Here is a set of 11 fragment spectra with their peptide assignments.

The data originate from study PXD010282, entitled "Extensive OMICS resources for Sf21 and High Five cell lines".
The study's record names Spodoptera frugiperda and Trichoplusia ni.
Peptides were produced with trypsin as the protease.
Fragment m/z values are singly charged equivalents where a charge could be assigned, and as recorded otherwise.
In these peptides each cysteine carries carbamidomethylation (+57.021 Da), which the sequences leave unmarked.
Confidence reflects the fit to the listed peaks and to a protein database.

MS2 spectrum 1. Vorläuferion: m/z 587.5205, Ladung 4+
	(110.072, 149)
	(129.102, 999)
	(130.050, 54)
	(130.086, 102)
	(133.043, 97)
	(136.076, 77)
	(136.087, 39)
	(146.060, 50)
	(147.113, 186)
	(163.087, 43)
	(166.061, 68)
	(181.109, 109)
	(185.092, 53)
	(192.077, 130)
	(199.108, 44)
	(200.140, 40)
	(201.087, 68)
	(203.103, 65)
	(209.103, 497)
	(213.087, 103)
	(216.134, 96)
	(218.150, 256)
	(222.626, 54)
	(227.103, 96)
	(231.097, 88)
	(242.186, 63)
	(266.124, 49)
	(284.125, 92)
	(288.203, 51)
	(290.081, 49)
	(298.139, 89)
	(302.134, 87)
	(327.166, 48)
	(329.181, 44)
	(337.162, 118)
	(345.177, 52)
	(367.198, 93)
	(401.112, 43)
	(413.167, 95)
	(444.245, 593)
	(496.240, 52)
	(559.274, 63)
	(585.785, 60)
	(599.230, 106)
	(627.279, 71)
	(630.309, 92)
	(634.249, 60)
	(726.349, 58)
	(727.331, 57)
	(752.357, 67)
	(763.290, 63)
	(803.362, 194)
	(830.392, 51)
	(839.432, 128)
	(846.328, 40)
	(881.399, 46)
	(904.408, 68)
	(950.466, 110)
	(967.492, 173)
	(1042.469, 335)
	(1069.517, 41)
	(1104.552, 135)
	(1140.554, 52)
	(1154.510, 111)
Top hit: SKEECETEALKPDAEADPEAK
Confidence: 0.99
Elemental formula: C96H155N25O41S; Intensity explained: 52%
Ions assigned: 129.102 = y1-H2O+ | 130.086 = y1-NH3+ | 133.043 = immonium C(cam) | 147.113 = y1+ | 199.108 = b2-NH3+ | 200.140 = y2-H2O+ | 216.134 = b2+ | 218.150 = y2+ | 222.626 = y4++ | 284.125 = int. PDA | 298.139 = int. PEA | 302.134 = int. TEA | 327.166 = b3-H2O+ | 329.181 = y3-H2O+ | 345.177 = b3+ | 413.167 = int. PDAE | 444.245 = y4+ | 559.274 = y5+ | 585.785 = y11++ | 599.230 = int. PDAEAD | 630.309 = y6+ | 634.249 = b5+ | 763.290 = b6+ | 830.392 = y8+ | 846.328 = b7-H2O+ | 1042.469 = y10+

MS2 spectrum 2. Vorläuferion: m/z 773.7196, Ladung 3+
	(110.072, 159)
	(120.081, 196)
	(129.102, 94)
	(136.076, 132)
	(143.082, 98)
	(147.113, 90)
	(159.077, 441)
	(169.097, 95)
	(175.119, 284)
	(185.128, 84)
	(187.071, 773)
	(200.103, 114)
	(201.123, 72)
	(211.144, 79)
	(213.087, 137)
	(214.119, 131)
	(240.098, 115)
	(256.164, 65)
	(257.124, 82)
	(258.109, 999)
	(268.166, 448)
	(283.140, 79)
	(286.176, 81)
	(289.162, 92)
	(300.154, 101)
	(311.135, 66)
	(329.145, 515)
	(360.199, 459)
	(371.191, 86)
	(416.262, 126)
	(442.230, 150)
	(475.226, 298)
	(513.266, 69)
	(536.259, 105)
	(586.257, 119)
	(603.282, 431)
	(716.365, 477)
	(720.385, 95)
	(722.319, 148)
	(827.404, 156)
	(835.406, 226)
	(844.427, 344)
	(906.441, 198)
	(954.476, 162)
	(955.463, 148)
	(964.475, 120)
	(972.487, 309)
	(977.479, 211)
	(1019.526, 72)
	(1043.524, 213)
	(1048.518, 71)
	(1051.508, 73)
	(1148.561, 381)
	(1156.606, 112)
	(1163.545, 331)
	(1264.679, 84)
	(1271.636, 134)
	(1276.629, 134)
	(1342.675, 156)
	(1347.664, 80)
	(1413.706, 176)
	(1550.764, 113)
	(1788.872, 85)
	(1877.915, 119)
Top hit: DAAALAQQHAADLAQQLQDANR
Confidence: 0.99
Elemental formula: C95H155N33O35; Intensity explained: 76%
Ions assigned: 110.072 = immonium H | 143.082 = int. AA | 159.077 = a2+ | 175.119 = y1+ | 185.128 = int. AL | 187.071 = b2+ | 200.103 = int. AQ | 214.119 = int. AAA | 240.098 = b3-H2O+ | 256.164 = int. AAL | 257.124 = int. QQ | 258.109 = b3+ | 289.162 = y2+ | 300.154 = int. ADL | 311.135 = b4-H2O+ | 329.145 = b4+ | 360.199 = y3+ | 371.191 = int. AADL | 442.230 = b5+ | 475.226 = y4+ | 513.266 = b6+ | 586.257 = y5-NH3+ | 603.282 = y5+ | 716.365 = y6+ | 827.404 = y7-NH3+ | 844.427 = y7+ | 906.441 = b9+ | 954.476 = y8-H2O+ | 955.463 = y8-NH3+ | 972.487 = y8+ | 977.479 = b10+ | 1043.524 = y9+ | 1048.518 = b11+ | 1156.606 = y10+ | 1163.545 = b12+ | 1271.636 = y11+ | 1276.629 = b13+ | 1342.675 = y12+ | 1347.664 = b14+ | 1413.706 = y13+ | 1550.764 = y14+ | 1788.872 = y16-H2O+ | 1877.915 = y17+

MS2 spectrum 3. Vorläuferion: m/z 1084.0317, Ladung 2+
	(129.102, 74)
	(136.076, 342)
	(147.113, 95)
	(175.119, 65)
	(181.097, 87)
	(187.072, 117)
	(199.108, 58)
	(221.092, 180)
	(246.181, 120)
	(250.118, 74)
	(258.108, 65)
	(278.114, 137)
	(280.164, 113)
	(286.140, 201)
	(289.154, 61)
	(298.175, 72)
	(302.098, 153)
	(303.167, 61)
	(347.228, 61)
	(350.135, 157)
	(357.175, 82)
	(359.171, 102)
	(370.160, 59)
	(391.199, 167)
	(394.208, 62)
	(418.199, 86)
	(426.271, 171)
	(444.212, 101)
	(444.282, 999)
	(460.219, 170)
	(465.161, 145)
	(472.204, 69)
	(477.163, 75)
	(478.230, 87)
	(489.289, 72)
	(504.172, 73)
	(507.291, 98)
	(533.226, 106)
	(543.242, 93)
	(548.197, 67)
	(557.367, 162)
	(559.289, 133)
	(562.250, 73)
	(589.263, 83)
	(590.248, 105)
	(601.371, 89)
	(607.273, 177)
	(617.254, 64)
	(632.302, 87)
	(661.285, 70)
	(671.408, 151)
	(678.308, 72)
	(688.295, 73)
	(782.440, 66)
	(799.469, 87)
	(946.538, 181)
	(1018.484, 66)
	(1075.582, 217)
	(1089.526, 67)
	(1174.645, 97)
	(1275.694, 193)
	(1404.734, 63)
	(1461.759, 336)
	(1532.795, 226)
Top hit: YGEDGLAGETVEFQNLPTVK
Confidence: 0.99
Elemental formula: C96H147N23O34; Intensity explained: 65%
Ions assigned: 129.102 = y1-H2O+ | 136.076 = immonium Y | 147.113 = y1+ | 181.097 = int. PT-H2O | 187.072 = int. GE | 199.108 = int. PT | 221.092 = b2+ | 246.181 = y2+ | 258.108 = int. AGE | 280.164 = int. PTV-H2O | 286.140 = int. DGL | 298.175 = int. PTV | 302.098 = int. GED | 347.228 = y3+ | 350.135 = b3+ | 357.175 = int. DGLA | 426.271 = y4-H2O+ | 444.282 = y4+ | 465.161 = b4+ | 504.172 = b5-H2O+ | 557.367 = y5+ | 617.254 = b6-H2O+ | 671.408 = y6+ | 688.295 = b7-H2O+ | 782.440 = y7-NH3+ | 799.469 = y7+ | 946.538 = y8+ | 1075.582 = y9+ | 1174.645 = y10+ | 1275.694 = y11+ | 1404.734 = y12+ | 1461.759 = y13+ | 1532.795 = y14+

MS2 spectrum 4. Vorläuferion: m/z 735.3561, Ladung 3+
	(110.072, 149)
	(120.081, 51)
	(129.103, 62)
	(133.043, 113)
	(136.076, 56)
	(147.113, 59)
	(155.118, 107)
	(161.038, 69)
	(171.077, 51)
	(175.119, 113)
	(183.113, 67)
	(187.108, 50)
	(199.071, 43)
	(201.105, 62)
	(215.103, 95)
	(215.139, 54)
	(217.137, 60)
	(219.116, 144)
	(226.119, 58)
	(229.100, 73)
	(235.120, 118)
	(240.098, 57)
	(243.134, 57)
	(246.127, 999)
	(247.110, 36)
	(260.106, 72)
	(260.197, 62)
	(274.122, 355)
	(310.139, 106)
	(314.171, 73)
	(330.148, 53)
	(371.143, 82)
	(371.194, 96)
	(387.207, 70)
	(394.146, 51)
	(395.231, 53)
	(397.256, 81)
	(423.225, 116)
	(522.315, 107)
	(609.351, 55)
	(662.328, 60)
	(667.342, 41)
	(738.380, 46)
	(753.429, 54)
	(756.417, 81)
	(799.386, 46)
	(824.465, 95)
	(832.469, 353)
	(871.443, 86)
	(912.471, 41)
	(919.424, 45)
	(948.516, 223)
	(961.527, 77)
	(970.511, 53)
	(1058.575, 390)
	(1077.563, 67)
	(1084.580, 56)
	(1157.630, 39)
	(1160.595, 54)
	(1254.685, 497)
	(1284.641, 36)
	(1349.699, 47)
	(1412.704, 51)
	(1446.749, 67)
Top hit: CILEQMQQDPHALQDHLK
Confidence: 0.99
Elemental formula: C93H150N28O30S2; Intensity explained: 41%
Ions assigned: 110.072 = immonium H | 129.103 = y1-H2O+ | 133.043 = a1+ | 147.113 = y1+ | 246.127 = a2+ | 260.197 = y2+ | 274.122 = b2+ | 371.194 = int. LEQ | 387.207 = b3+ | 397.256 = y3+ | 662.328 = int. PHALQD | 753.429 = y6+ | 824.465 = y7+ | 961.527 = y8+ | 1058.575 = y9+ | 1284.641 = y11-NH3+ | 1412.704 = y12-NH3+

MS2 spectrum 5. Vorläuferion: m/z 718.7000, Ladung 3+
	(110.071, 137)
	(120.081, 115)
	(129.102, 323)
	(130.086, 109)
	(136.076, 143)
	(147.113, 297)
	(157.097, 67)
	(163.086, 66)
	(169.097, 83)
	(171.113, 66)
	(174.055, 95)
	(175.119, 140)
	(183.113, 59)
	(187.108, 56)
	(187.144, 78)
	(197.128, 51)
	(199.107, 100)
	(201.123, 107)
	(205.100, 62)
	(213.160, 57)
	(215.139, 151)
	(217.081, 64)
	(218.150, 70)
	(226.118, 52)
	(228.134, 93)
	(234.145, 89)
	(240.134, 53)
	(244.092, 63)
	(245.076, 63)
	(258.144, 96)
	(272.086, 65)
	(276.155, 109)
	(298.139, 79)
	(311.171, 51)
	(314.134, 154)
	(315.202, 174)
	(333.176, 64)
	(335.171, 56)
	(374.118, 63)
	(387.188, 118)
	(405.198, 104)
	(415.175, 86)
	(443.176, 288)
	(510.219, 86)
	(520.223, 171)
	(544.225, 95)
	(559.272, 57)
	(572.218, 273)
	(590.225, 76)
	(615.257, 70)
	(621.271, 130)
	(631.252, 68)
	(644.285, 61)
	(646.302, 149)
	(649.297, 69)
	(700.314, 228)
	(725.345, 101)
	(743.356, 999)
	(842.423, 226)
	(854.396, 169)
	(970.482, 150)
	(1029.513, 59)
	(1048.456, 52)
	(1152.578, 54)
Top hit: KEQEEVVQVTLQPPAEDSK
Confidence: 0.90
Elemental formula: C92H152N24O35; Intensity explained: 39%; Species: Spodoptera frugiperda
Ions assigned: 129.102 = y1-H2O+ | 130.086 = y1-NH3+ | 147.113 = y1+ | 234.145 = y2+ | 240.134 = b2-H2O+ | 258.144 = b2+ | 298.139 = int. PAE | 314.134 = b5-NH3++ | 510.219 = int. PPAED | 644.285 = b5+ | 646.302 = y6+ | 725.345 = b6-H2O+ | 743.356 = b6+ | 842.423 = b7+ | 970.482 = b8+ | 1152.578 = b10-H2O+

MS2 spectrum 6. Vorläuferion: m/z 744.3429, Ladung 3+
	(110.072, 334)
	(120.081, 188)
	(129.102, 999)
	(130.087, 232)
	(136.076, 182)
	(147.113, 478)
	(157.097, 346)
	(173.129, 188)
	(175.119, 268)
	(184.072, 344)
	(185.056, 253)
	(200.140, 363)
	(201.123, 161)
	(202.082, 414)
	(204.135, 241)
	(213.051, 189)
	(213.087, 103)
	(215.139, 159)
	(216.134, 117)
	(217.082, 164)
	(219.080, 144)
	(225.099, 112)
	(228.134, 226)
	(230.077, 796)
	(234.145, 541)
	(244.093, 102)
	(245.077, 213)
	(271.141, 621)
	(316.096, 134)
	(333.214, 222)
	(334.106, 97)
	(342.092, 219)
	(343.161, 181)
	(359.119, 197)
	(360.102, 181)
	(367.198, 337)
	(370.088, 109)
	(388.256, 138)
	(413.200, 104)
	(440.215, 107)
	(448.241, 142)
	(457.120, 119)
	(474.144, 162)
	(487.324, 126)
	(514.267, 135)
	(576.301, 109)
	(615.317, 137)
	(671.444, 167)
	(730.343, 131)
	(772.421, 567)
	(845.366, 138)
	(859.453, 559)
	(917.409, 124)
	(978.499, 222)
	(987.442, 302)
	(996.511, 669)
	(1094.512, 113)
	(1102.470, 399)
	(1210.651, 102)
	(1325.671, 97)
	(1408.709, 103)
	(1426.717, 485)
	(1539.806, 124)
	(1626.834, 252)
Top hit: NDEDMSITDTIHSPVQDVSK
Confidence: 0.99
Elemental formula: C91H147N25O38S; Intensity explained: 69%
Ions assigned: 110.072 = immonium H | 129.102 = y1-H2O+ | 130.087 = y1-NH3+ | 147.113 = y1+ | 173.129 = int. SI-CO | 200.140 = int. VQ-CO | 201.123 = int. SI | 202.082 = a2+ | 213.051 = b2-NH3+ | 215.139 = int. IT | 216.134 = y2-H2O+ | 217.082 = int. TD | 219.080 = int. MS | 225.099 = int. HS | 228.134 = int. VQ | 230.077 = b2+ | 234.145 = y2+ | 244.093 = int. QD | 245.077 = int. DE | 316.096 = int. DMS-H2O | 333.214 = y3+ | 334.106 = int. DMS | 342.092 = b3-NH3+ | 343.161 = int. VQD | 359.119 = b3+ | 360.102 = int. DED | 440.215 = int. PVQD | 448.241 = y4+ | 457.120 = b4-NH3+ | 474.144 = b4+ | 576.301 = y5+ | 772.421 = y7+ | 859.453 = y8+ | 978.499 = y9-H2O+ | 996.511 = y9+ | 1210.651 = y11+ | 1325.671 = y12+ | 1408.709 = y13-H2O+ | 1426.717 = y13+ | 1539.806 = y14+ | 1626.834 = y15+

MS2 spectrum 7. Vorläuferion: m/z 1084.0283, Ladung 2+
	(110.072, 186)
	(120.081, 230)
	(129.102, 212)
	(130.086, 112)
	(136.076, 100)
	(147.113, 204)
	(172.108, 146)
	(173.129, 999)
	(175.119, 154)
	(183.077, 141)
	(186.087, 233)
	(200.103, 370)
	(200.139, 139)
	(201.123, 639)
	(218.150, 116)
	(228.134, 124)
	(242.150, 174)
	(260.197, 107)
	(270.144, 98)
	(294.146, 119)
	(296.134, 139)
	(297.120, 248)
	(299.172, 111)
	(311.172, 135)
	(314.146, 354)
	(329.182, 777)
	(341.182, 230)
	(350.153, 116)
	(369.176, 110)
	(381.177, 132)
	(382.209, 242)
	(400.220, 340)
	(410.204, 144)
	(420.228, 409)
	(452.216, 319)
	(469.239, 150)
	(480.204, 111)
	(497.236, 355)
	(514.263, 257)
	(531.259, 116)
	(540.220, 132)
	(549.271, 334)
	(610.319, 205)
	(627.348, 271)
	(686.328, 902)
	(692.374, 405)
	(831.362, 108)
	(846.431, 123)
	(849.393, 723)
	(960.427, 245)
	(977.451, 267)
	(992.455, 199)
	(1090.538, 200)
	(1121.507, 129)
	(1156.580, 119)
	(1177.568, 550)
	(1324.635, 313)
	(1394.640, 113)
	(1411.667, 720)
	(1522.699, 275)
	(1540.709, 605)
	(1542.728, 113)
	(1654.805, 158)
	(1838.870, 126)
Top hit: SLQANIESFSLQYHECLK
Confidence: 0.99
Elemental formula: C95H147N25O31S; Intensity explained: 78%
Ions assigned: 110.072 = immonium H | 120.081 = immonium F | 129.102 = y1-H2O+ | 130.086 = y1-NH3+ | 136.076 = immonium Y | 147.113 = y1+ | 172.108 = int. QA-CO | 173.129 = a2+ | 186.087 = int. AN | 200.103 = int. QA | 200.139 = int. NI-CO | 201.123 = b2+ | 228.134 = int. NI | 242.150 = int. LQ | 260.197 = y2+ | 299.172 = int. ANI | 311.172 = b3-H2O+ | 314.146 = int. QAN | 329.182 = b3+ | 382.209 = b4-H2O+ | 400.220 = b4+ | 420.228 = y3+ | 497.236 = b5-NH3+ | 514.263 = b5+ | 531.259 = y4-H2O+ | 540.220 = int. HECL | 549.271 = y4+ | 610.319 = b6-NH3+ | 627.348 = b6+ | 686.328 = y5+ | 849.393 = y6+ | 960.427 = y7-NH3+ | 977.451 = y7+ | 1090.538 = y8+ | 1177.568 = y9+ | 1324.635 = y10+ | 1394.640 = y11-NH3+ | 1411.667 = y11+ | 1522.699 = y12-H2O+ | 1540.709 = y12+ | 1838.870 = y15+

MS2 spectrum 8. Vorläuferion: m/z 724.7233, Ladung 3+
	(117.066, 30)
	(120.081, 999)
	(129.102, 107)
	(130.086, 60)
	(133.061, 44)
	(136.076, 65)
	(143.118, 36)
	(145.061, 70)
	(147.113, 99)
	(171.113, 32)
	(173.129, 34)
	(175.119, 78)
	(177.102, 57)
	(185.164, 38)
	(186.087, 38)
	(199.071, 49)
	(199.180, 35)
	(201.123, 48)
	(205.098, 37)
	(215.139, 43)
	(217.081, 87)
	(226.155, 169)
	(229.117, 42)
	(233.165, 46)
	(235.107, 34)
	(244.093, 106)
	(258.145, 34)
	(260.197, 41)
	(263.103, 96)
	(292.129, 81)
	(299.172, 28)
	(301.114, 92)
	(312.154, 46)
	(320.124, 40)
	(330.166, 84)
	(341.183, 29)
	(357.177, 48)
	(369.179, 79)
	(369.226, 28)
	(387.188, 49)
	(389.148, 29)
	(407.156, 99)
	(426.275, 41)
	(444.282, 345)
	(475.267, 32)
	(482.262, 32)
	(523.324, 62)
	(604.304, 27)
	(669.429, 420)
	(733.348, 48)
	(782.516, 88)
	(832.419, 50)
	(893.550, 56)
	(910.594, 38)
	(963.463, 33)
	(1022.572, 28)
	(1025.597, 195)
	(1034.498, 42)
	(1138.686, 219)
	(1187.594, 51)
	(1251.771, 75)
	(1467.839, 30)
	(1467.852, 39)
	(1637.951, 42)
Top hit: SGFDQGLSEILDQLPKPSIK
Confidence: 0.99
Elemental formula: C97H158N24O32; Intensity explained: 83%
Ions assigned: 117.066 = a2+ | 120.081 = immonium F | 129.102 = y1-H2O+ | 130.086 = y1-NH3+ | 143.118 = int. GL-CO | 145.061 = b2+ | 147.113 = y1+ | 171.113 = int. GL | 173.129 = int. LS-CO | 177.102 = int. GF-CO | 186.087 = int. QG | 199.071 = int. SE-H2O | 201.123 = int. LS | 205.098 = int. GF | 217.081 = int. SE | 226.155 = int. PK | 229.117 = int. LD | 235.107 = int. FD-CO | 244.093 = int. DQ | 258.145 = int. GLS | 260.197 = y2+ | 263.103 = int. FD | 292.129 = b3+ | 299.172 = int. QGL | 301.114 = int. DQG | 312.154 = int. LSE-H2O | 320.124 = int. GFD | 330.166 = int. LSE | 357.177 = int. LDQ | 387.188 = int. GLSE | 389.148 = b4-H2O+ | 407.156 = b4+ | 426.275 = y4-H2O+ | 444.282 = y4+ | 523.324 = int. PKPSI | 669.429 = y6+ | 782.516 = y7+ | 893.550 = y8-NH3+ | 1025.597 = y9+ | 1138.686 = y10+ | 1251.771 = y11+ | 1467.839 = y13+ | 1637.951 = y15+

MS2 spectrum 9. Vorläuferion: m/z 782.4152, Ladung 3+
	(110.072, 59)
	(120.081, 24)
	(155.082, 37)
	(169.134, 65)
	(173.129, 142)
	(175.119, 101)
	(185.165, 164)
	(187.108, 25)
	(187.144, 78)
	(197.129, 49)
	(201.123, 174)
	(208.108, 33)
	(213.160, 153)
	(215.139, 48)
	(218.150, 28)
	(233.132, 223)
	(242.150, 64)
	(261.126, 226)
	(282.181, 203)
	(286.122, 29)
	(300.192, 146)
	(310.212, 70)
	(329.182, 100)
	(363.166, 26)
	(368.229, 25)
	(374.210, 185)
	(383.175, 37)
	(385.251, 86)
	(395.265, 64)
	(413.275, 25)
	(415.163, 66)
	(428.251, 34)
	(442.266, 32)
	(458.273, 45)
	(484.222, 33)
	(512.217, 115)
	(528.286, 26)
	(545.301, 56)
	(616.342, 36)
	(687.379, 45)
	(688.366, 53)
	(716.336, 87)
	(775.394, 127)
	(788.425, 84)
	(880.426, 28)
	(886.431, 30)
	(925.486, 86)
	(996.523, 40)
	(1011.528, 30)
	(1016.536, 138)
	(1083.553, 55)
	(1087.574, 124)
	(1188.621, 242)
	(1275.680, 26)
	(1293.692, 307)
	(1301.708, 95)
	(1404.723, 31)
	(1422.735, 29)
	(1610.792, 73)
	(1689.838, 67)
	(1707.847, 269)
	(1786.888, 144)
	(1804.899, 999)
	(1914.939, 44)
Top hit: IVSLQPPGMEPLSAHTAASPVSR
Confidence: 0.99
Elemental formula: C102H169N29O32S; Intensity explained: 67%; Species: Spodoptera frugiperda
Ions assigned: 110.072 = immonium H | 155.082 = int. PG | 169.134 = int. PV-CO | 173.129 = int. SL-CO | 175.119 = y1+ | 185.165 = a2+ | 187.108 = int. VS | 197.129 = int. PV | 201.123 = int. SL | 213.160 = b2+ | 242.150 = int. LQ | 282.181 = b3-H2O+ | 286.122 = int. PGM | 300.192 = b3+ | 329.182 = int. SLQ | 383.175 = int. PPGM | 395.265 = b4-H2O+ | 413.275 = b4+ | 415.163 = int. PGME | 428.251 = int. VSLQ | 458.273 = y4+ | 512.217 = int. PPGME | 545.301 = y5+ | 616.342 = y6+ | 687.379 = y7+ | 788.425 = y8+ | 925.486 = y9+ | 996.523 = y10+ | 1083.553 = y11+ | 1275.680 = y13-H2O+ | 1293.692 = y13+ | 1404.723 = y14-H2O+ | 1422.735 = y14+ | 1610.792 = y16+ | 1689.838 = y17-H2O+ | 1707.847 = y17+ | 1786.888 = y18-H2O+ | 1804.899 = y18+ | 1914.939 = y19-H2O+

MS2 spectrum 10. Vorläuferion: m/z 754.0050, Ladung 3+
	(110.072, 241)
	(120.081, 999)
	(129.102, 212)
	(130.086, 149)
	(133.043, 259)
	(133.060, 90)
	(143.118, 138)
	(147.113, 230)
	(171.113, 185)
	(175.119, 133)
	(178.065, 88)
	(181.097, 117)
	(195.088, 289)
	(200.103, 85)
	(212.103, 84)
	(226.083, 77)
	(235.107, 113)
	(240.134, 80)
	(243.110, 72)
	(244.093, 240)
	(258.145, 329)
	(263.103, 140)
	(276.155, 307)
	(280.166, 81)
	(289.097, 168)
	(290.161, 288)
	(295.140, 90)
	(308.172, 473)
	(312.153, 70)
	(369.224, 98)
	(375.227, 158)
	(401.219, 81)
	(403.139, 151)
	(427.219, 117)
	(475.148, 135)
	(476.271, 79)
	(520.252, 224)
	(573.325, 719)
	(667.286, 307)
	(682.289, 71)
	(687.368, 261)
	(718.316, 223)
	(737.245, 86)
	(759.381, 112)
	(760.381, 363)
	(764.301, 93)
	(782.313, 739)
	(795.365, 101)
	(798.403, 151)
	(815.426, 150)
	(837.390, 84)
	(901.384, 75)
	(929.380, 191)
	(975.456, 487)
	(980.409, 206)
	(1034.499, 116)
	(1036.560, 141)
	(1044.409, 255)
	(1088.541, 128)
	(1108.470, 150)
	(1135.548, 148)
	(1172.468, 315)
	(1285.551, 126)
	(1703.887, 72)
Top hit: HGLPDM[Oxidation]DFDQLCQNPTVEK
Confidence: 0.99
Elemental formula: C95H146N26O34S2; Intensity explained: 82%
Ions assigned: 110.072 = immonium H | 120.081 = immonium F | 129.102 = y1-H2O+ | 130.086 = y1-NH3+ | 133.043 = immonium C(cam) | 143.118 = int. GL-CO | 147.113 = y1+ | 171.113 = int. GL | 195.088 = b2+ | 212.103 = int. NP | 235.107 = int. DF-CO | 243.110 = int. QN | 244.093 = int. DQ | 258.145 = y2-H2O+ | 263.103 = int. DF | 276.155 = y2+ | 289.097 = int. CQ | 290.161 = b3-H2O+ | 308.172 = b3+ | 375.227 = y3+ | 403.139 = int. CQN | 427.219 = int. PTVE | 475.148 = int. PDM[Oxidation]D | 476.271 = y4+ | 520.252 = b5+ | 573.325 = y5+ | 667.286 = b6+ | 687.368 = y6+ | 718.316 = b7-CH4SO+ | 737.245 = int. PDM[Oxidation]DFD | 764.301 = b7-H2O+ | 782.313 = b7+ | 798.403 = y7-NH3+ | 815.426 = y7+ | 901.384 = a8+ | 929.380 = b8+ | 975.456 = y8+ | 980.409 = b9-CH4SO+ | 1044.409 = b9+ | 1088.541 = y9+ | 1108.470 = b10-CH4SO+ | 1172.468 = b10+ | 1285.551 = b11+

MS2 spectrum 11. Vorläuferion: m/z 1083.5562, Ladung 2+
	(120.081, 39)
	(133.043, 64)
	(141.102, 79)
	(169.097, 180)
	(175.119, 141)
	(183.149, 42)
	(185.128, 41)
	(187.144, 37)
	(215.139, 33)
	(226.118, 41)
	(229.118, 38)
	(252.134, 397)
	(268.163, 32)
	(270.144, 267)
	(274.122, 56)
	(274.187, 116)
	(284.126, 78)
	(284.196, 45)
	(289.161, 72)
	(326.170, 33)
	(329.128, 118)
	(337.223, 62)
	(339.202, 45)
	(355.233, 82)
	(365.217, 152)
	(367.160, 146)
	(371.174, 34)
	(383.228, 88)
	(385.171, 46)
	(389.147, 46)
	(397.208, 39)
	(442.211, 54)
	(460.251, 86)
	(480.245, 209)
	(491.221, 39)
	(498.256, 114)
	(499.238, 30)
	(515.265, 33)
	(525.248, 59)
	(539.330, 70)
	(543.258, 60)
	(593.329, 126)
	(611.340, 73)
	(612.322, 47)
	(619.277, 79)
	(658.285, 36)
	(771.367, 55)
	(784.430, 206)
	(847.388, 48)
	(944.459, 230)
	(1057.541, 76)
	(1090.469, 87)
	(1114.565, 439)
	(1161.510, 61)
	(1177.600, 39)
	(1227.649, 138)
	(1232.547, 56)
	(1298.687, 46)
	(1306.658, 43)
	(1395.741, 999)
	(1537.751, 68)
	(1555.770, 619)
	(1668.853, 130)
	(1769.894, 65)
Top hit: IDPATICPALGICPQVGEVR
Confidence: 0.99
Elemental formula: C93H156N26O29S2; Intensity explained: 82%
Ions assigned: 133.043 = immonium C(cam) | 141.102 = int. PA-CO | 169.097 = int. PA | 175.119 = y1+ | 185.128 = int. AL | 187.144 = int. TI-CO | 215.139 = int. TI | 226.118 = int. PQ | 229.118 = b2+ | 252.134 = int. PAT-H2O | 270.144 = int. PAT | 274.122 = int. IC | 274.187 = y2+ | 284.126 = int. DPA | 284.196 = int. LGI | 326.170 = b3+ | 329.128 = int. CPA | 339.202 = int. PALG | 355.233 = int. ALGI | 371.174 = int. ICP | 383.228 = int. PATI | 385.171 = int. DPAT | 397.208 = b4+ | 442.211 = int. ICPA | 460.251 = y4+ | 480.245 = b5-H2O+ | 498.256 = b5+ | 543.258 = int. PATIC | 593.329 = b6-H2O+ | 611.340 = b6+ | 771.367 = b7+ | 784.430 = y7+ | 944.459 = y8+ | 1057.541 = y9+ | 1114.565 = y10+ | 1227.649 = y11+ | 1298.687 = y12+ | 1395.741 = y13+ | 1537.751 = y14-H2O+ | 1555.770 = y14+ | 1668.853 = y15+ | 1769.894 = y16+